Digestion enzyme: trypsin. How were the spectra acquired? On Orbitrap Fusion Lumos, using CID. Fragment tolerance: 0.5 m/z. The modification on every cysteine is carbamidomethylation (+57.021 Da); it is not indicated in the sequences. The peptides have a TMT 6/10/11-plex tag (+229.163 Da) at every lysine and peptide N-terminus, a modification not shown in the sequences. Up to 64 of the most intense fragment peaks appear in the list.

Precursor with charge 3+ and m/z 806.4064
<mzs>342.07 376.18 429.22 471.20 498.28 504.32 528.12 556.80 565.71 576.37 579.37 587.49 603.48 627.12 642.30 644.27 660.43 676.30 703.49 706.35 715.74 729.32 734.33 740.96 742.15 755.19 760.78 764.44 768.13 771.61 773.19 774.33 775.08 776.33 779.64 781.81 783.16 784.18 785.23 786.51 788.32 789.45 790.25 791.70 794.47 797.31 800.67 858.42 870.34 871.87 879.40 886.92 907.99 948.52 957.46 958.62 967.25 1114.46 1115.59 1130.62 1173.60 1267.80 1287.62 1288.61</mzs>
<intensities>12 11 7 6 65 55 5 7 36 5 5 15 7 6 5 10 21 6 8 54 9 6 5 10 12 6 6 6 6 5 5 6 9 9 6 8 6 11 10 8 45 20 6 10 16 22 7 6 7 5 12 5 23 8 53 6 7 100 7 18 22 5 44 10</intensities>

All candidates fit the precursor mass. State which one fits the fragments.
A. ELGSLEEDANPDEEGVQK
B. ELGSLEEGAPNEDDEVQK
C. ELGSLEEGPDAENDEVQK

Candidate A. b and y ions matched to peaks: 12 for A, 7 for B and 6 for C.

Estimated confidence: 99%
Peak labels: y(1) = 376.18, y(2) = 504.32, y(3) = 603.48, y(4) = 660.43, y(5) = 789.45, y(8) = 1130.62, y(8)^2 = 565.71, y(11)^2 = 715.74, b(5) = 729.32, b(6) = 858.42, b(9) = 1173.60, b(9)^2 = 587.49, b(10) = 1287.62, b(10)^2 = 644.27, b(14)^2 = 879.40, b(15)^2 = 907.99, b(16)^2 = 957.46, b(16)-H2O^2 = 948.52, b(10) 13C = 1288.61